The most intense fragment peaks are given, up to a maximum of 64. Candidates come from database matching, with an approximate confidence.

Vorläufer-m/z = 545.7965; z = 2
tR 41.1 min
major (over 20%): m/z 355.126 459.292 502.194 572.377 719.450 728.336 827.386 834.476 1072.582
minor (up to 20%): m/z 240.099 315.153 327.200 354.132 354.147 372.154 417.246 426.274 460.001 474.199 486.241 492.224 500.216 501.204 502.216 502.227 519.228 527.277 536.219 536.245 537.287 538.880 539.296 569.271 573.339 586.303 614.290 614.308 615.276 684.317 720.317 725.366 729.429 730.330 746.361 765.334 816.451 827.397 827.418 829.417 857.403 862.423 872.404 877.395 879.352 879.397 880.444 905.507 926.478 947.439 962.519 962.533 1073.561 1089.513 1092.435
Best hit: QGADFLNVVK - 0.99
Mass error: -3.1 ppm | Explained intensity: 48% | Backbone bonds with an ion: 7 of 9 | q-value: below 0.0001 | Taxon: Chryseobacterium nematophagum
Interpreted peaks:
b3-NH3	240.099
b4-H2O	354.147
b4-NH3	355.126
b4	372.154
int LNVV	426.274
y4	459.292
b5-H2O	501.204
b5-NH3	502.194
b5	519.228
p-NH3^2+	537.287
y5	572.377
b6-H2O	614.290
b6-NH3	615.276
y6	719.450
b7-H2O	728.336
b7	746.361
y7-H2O	816.451
b8-H2O	827.397
y7	834.476
y8	905.507
b9-H2O	926.478
y9	962.533

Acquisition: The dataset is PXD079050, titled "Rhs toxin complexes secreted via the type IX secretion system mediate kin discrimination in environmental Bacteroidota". Biological source: Chryseobacterium nematophagum. Proteins were cut into peptides with trypsin. Measurements were performed with timsTOF HT as the instrument.